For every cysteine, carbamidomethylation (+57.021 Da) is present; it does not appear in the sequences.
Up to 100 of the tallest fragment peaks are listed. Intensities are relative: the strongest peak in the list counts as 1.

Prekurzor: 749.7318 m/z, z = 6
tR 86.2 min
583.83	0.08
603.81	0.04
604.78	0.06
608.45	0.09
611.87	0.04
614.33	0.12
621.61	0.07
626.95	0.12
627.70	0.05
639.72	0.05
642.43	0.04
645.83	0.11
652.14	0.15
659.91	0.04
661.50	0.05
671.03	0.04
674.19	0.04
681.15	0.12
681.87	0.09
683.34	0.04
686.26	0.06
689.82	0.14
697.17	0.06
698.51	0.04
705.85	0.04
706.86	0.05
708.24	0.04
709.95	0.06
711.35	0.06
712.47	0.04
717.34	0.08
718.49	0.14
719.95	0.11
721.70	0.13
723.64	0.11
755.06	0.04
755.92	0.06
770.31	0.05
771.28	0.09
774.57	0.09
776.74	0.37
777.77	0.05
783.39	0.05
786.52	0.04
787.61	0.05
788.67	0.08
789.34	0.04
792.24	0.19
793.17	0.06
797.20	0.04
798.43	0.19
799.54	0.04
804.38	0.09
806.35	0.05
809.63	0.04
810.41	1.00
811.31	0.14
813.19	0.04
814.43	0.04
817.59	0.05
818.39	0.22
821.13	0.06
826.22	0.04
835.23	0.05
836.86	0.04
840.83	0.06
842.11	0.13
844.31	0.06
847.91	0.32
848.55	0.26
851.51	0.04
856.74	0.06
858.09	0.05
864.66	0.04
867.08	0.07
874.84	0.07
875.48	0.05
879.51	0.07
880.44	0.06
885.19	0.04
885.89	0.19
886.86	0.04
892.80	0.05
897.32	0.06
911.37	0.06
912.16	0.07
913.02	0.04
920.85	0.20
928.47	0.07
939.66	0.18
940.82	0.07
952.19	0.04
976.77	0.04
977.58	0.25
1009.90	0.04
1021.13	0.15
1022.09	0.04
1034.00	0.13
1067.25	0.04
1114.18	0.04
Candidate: DKVEKVVVSNKIVGSPCLLTTGQYGWSANM[+15.9949]ERIMKAQALR
Confidence: tentative
Alternative assignments: DKVEKVVVSNKIVGSPCLLTTGQYGWSANMERIM[+15.9949]KAQALR [tentative]
The peaks do not settle the modification site.
Species: Schizosaccharomyces pombe | Measured neutral mass: 4492.347 Da
Marked peaks for the first candidate:
y10 2+: 608.45
y11 2+: 681.87
y13 2+: 774.57
y16 2+: 939.66
y17 2+: 1021.13
y20 3+: 776.74
y21 3+: 810.41
y22 3+: 847.91
b7: 798.43
b13 2+: 719.95
b15 2+: 792.24
b17 2+: 920.85

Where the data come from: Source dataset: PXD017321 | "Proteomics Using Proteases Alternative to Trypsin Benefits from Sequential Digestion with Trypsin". Sample origin: Schizosaccharomyces pombe OY26. The study compares proteases alternative to trypsin (elastase, AspN, GluC, chymotrypsin, proteinase K), alone or in sequential digestion with trypsin, for protein identification and sequence coverage in fission yeast whole cell lysates. The runs deposited here are replicate digests of one lysate with AspN or GluC. Recorded for this sample: strain: oy26; material: whole cell lysate; extract: in-gel digest with AspN. Proteins were digested with Asp-N. The spectra come from LTQ Orbitrap Elite, and fragmentation was by CID. Low-resolution MS/MS; allow 0.5 m/z on fragment masses.